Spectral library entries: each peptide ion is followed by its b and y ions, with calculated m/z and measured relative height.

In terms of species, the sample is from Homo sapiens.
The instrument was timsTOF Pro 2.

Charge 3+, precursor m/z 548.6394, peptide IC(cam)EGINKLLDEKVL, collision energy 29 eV
274.122: 827 b2
359.265: 172 y3
403.165: 843 b3
460.186: 999 b4
488.308: 328 y4
573.270: 343 b5
603.335: 515 y5
685.898: 609 y12^2
716.419: 328 y6
765.913: 156 y13^2
815.408: 515 b7
957.598: 172 y8

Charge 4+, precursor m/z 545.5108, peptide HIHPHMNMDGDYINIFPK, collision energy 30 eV
244.166: 999 y2
251.150: 504 b2
311.664: 376 b5^2
388.209: 208 b3
391.234: 920 y3
434.206: 99 b7^2
499.726: 208 b8^2
618.361: 109 y5
622.321: 218 b5
643.264: 356 b11^2
731.445: 277 y6
753.361: 485 b6
781.337: 119 b13^2
998.445: 99 b8
1285.520: 218 b11

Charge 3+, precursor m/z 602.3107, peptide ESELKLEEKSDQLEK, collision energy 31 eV
346.124: 363 b3
389.239: 726 y3
459.209: 348 b4
479.740: 787 b8^2
488.751: 999 y8^2
517.298: 696 y4
587.304: 363 b5
609.814: 757 y10^2
644.817: 166 b11^2
673.862: 166 y11^2
700.388: 151 b6
719.357: 333 y6
730.404: 757 y12^2
794.925: 484 y13^2
958.473: 348 b8
1105.537: 484 y9
1288.627: 318 b11

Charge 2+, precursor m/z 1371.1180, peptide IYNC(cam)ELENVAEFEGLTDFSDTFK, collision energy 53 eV
391.198: 127 b3
510.256: 999 y4
551.228: 218 b4
597.288: 490 y5
680.271: 100 b5
744.356: 490 y6
793.355: 209 b6
859.383: 300 y7
922.398: 100 b7
960.431: 191 y8
1036.440: 363 b8
1130.536: 418 y10
1135.509: 563 b9
1206.546: 236 b10
1259.579: 400 y11
1335.589: 663 b11
1406.647: 427 y12
1482.657: 182 b12
1535.690: 736 y13
1606.727: 200 y14
1611.700: 427 b13

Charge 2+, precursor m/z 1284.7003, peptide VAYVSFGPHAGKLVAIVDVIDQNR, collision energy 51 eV
334.176: 999 b3
417.220: 569 y3
744.400: 139 y6
1071.579: 333 y9
1482.864: 819 y13

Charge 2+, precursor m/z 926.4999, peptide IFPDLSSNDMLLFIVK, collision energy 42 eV
261.160: 602 b2
359.265: 858 y3
473.239: 128 b4
506.334: 999 y4
586.324: 679 b5
619.418: 320 y5
673.356: 128 b6
732.502: 359 y6
863.542: 320 y7
978.569: 551 y8
1092.612: 435 y9
1179.644: 307 y10
1233.582: 128 b11
1266.676: 525 y11
1346.666: 346 b12
1379.760: 166 y12
1493.734: 141 b13
1494.787: 435 y13
1591.840: 487 y14

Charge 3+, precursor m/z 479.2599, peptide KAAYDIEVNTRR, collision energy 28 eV
323.193: 418 y5^2
331.220: 235 y2
444.257: 999 y7^2
546.311: 530 y4
583.302: 479 y9^2
618.820: 764 y10^2
645.379: 102 y5
654.339: 754 y11^2
662.351: 112 b6